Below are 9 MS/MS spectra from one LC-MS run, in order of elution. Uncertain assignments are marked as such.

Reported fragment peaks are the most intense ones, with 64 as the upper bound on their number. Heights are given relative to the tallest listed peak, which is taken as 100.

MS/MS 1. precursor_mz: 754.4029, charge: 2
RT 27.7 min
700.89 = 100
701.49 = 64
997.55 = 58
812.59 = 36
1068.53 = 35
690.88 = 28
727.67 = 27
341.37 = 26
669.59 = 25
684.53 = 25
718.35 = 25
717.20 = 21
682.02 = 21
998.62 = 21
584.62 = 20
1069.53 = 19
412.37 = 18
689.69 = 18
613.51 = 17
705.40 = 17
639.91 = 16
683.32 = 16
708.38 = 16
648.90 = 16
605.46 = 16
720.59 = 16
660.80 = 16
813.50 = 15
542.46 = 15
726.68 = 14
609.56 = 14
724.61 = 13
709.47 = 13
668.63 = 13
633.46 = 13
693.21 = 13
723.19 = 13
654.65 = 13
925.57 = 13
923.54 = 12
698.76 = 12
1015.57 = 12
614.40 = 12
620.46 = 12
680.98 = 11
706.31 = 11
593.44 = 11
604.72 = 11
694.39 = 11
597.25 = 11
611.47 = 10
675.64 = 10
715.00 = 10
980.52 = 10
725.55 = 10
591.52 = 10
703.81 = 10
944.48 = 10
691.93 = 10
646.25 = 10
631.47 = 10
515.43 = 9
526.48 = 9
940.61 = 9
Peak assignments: 341.37: y2+ or b4+, 542.46: y4+, 584.62: y12++, 613.51: y5+, 669.59: y14++, 684.53: y6+, 812.59: y8+, 813.50: y8+ isotope, 923.54: y9-NH3+, 940.61: y9+, 997.55: y10+, 998.62: y10+ isotope, 1068.53: y11+, 1069.53: y11+ isotope
Ranking:
* AVVAVAGQGAAASNH(cam)K | 65%
Observed mass: 1506.791 Da

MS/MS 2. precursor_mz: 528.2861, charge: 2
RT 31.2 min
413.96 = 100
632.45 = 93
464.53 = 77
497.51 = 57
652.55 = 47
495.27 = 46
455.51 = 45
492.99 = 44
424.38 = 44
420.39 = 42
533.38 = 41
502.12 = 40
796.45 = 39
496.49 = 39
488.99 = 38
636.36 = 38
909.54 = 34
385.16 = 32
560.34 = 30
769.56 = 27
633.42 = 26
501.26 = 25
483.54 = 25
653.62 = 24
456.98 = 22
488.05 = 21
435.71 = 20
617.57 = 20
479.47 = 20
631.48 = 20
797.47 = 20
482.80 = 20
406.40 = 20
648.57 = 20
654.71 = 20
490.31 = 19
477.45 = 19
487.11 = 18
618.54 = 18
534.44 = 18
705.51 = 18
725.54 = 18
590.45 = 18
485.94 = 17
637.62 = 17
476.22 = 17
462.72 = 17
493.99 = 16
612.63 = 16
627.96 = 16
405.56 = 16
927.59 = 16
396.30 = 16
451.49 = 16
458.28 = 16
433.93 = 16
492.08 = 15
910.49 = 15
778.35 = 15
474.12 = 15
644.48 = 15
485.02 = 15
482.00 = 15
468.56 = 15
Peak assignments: 420.39: y3+, 424.38: b4+, 464.53: y8++, 533.38: y4+, 534.44: y4+ isotope, 632.45: y5+, 633.42: y5+ isotope, 636.36: b6+, 769.56: y6+, 796.45: b7+, 797.47: b7+ isotope, 909.54: b8+, 910.49: b8+ isotope, 927.59: y8+
Ranking:
* (cam)-AGTHVLC(cam)IK | 45%
* AGTH(cam)VLC(cam)IK | 25%
Observed mass: 1054.558 Da

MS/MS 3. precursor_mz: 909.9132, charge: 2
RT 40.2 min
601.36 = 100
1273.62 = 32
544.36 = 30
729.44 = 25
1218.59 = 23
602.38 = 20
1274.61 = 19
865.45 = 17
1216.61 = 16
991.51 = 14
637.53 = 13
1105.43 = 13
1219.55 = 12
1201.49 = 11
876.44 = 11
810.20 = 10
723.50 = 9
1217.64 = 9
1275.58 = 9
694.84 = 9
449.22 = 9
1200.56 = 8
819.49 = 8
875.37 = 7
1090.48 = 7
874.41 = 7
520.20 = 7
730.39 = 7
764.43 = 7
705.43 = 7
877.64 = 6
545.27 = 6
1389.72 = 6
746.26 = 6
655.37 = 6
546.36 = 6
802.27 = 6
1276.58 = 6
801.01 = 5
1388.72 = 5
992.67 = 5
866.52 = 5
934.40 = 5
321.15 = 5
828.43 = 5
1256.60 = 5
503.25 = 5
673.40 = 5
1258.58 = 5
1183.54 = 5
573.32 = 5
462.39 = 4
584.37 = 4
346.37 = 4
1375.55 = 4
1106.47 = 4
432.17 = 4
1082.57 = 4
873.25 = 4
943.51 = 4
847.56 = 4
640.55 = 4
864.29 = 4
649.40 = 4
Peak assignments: none made
Ranking: unassigned
Observed mass: 1817.812 Da

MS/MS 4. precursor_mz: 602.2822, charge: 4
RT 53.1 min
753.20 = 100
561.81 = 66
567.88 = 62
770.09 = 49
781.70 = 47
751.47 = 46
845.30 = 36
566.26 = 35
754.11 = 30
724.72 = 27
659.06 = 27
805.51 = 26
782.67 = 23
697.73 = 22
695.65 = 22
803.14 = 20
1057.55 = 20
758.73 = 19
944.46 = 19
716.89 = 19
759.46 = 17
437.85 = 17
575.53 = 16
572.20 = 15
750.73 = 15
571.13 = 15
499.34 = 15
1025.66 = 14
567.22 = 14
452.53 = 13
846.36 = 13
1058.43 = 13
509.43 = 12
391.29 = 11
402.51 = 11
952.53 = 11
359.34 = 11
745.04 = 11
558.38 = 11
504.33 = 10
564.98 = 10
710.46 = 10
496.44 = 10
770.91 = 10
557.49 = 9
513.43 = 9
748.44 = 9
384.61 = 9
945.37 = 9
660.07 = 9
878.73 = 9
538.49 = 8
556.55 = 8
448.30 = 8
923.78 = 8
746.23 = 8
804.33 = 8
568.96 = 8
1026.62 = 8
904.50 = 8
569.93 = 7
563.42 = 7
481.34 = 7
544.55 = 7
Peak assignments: none made
Ranking: none found
Observed mass: 2405.100 Da

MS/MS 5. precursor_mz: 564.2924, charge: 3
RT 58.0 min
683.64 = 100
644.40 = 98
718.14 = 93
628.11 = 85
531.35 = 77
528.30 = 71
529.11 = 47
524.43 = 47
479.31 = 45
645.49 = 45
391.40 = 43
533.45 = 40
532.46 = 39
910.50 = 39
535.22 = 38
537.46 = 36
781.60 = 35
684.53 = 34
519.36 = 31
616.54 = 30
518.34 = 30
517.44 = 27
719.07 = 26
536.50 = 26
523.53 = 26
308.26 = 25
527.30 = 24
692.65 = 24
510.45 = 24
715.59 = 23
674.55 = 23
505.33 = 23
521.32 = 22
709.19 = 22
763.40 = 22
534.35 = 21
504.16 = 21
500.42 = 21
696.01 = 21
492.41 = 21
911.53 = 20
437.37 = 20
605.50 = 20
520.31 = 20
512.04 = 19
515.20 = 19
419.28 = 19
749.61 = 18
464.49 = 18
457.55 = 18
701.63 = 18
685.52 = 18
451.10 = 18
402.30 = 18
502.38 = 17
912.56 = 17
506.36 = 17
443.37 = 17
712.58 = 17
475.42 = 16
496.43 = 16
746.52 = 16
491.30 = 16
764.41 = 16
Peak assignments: 308.26: b2+, 391.40: y6++, 402.30: y3+, 419.28: b3-H2O+ or y11+++, 437.37: b3+, 500.42: y8++, 524.43: b9++, 531.35: y4+, 605.50: b5+, 628.11: y11++, 644.40: y5+, 692.65: y12++, 763.40: b7+, 781.60: y6+, 910.50: b8+, 911.53: b8+ isotope
Ranking:
* H(cam)LEPASAFHLELNR | 55%
* (cam)-HLEPASAFHLELNR | 10%
* HLE(cam)PASAFHLELNR | 10%
Observed mass: 1689.855 Da

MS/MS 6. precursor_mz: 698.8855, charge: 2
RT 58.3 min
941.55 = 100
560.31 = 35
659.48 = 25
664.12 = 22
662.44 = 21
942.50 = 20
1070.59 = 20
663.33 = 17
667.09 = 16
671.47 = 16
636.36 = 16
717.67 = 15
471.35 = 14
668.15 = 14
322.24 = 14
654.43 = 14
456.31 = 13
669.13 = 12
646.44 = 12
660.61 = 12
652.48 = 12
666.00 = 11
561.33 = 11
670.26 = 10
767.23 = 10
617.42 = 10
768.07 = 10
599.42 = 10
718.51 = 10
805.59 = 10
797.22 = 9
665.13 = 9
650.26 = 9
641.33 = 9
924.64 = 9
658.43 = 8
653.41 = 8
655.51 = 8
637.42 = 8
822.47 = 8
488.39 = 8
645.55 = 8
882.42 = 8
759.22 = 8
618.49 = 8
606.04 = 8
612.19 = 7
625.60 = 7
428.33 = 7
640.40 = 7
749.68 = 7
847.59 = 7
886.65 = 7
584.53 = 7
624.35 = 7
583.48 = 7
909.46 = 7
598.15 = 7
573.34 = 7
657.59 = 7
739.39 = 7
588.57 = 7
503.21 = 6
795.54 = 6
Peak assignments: 428.33: a5+, 456.31: b5+, 471.35: y8++ or y4-NH3+, 488.39: y4+, 640.40: y6-H2O+, 658.43: y6+, 739.39: b7+, 909.46: b9+, 941.55: y8+, 942.50: y8+ isotope, 1070.59: y9+
Ranking:
* GGVLEPE(cam)GIVEIK | 40%
Observed mass: 1395.756 Da

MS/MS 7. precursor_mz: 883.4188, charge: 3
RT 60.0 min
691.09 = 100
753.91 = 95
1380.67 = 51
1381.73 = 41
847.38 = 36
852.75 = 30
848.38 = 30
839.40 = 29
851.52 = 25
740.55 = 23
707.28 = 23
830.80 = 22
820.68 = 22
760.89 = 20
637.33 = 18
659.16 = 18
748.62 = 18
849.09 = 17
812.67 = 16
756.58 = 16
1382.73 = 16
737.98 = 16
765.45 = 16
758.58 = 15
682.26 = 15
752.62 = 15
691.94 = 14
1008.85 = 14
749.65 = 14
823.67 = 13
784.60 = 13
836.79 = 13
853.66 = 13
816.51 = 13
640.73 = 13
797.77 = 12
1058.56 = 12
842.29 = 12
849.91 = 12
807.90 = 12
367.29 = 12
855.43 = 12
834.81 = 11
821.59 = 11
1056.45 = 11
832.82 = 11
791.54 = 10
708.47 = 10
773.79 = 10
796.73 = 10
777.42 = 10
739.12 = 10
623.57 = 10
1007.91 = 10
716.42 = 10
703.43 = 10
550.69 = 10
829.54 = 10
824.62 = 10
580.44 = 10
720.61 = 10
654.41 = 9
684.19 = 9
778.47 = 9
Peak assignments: 707.28: b7-H2O+, 708.47: b7-H2O+ isotope, 1007.91: b20++, 1056.45: b10+
Ranking:
* SPGEKEPPSFDVTGLSLGSEYM(ox)FR selected as M+2 | 30%
Observed mass: 2647.235 Da (M+2 peak)

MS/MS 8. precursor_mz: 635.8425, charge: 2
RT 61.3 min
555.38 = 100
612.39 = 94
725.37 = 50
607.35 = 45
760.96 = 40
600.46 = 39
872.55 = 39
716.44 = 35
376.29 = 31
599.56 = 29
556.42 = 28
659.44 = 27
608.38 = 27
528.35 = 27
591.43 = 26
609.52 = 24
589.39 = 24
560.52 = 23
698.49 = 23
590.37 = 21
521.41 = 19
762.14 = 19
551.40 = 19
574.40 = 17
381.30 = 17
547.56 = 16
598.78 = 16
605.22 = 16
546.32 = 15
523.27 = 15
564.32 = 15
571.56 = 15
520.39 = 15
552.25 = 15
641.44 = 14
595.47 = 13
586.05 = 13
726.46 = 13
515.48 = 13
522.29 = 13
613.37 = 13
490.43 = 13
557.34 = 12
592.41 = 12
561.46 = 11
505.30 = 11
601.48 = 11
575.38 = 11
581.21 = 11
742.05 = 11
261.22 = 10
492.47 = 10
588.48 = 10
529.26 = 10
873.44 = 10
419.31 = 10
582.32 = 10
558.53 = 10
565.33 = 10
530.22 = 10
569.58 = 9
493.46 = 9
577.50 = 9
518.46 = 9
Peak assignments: 381.30: b4-H2O+, 528.35: b5-H2O+, 529.26: b5-H2O+ isotope, 546.32: b5+, 555.38: y4+, 556.42: y4+ isotope, 571.56: y10++, 612.39: y5+, 613.37: y5+ isotope, 641.44: b6-H2O+, 659.44: b6+, 698.49: b7-H2O+, 716.44: b7+, 725.37: y6+, 726.46: y6+ isotope, 872.55: y7+, 873.44: y7+ isotope
Ranking:
* EGLVFLGPPE(cam)R | 70%
Observed mass: 1269.670 Da

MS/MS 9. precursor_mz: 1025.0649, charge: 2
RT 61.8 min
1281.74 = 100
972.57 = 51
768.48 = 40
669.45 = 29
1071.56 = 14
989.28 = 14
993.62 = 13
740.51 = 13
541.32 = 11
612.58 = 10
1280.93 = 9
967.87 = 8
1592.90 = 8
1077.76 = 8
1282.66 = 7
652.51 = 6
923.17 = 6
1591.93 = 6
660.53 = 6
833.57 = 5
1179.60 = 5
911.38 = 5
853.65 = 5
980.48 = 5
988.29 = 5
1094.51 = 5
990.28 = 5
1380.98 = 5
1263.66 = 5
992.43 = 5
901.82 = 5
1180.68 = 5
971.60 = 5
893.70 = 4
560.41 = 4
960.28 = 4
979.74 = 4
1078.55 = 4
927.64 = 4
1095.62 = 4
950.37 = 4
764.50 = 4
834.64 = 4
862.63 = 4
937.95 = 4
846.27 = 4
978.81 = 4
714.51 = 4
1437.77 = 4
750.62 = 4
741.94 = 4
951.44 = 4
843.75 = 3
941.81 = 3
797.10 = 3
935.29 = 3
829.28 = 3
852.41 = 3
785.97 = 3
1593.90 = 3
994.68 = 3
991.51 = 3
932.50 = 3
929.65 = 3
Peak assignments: 541.32: b5+, 612.58: b6+, 669.45: b7+, 740.51: a8+, 768.48: b8+, 972.57: y10+, 1071.56: y11+, 1077.76: b11+, 1263.66: y13-H2O+, 1281.74: y13+, 1282.66: y13+ isotope, 1437.77: y15+
Ranking:
* (cam)-VAAIEAGVPIVPGTDGPVTTK | 40%
Observed mass: 2048.115 Da

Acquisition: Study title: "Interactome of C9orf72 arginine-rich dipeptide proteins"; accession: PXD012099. Sample organism: Drosophila melanogaster. The study identifies in vivo interaction partners of the toxic C9orf72 arginine-rich dipeptide repeat proteins (polyGR, polyPR) in adult Drosophila neurons. Tagged dipeptide proteins were expressed in adult neurons and purified by tandem affinity purification for LC-MS/MS, with polyGA as negative control and three independent replicates. Tandem affinity purification (protein G/streptavidin GSTAP tag, TEV cleavage) of dipeptide proteins from fly heads; trypsin digestion; C8 tip cleanup; nanoLC C18 90 min gradient; LTQ Orbitrap Velos top-15 DDA with CID; Mascot search. Sample details: material: brain (adult neurons); genotype: elavGS-driven polyGR (90-100 repeats) with GSTAP tag; treatment: bait: polyGR; extract: tandem affinity purification (GSTAP). Enzyme: trypsin. Tandem mass spectra were obtained on LTQ Orbitrap Velos by means of CID fragmentation. MS2 resolution: low (0.5 m/z tolerance).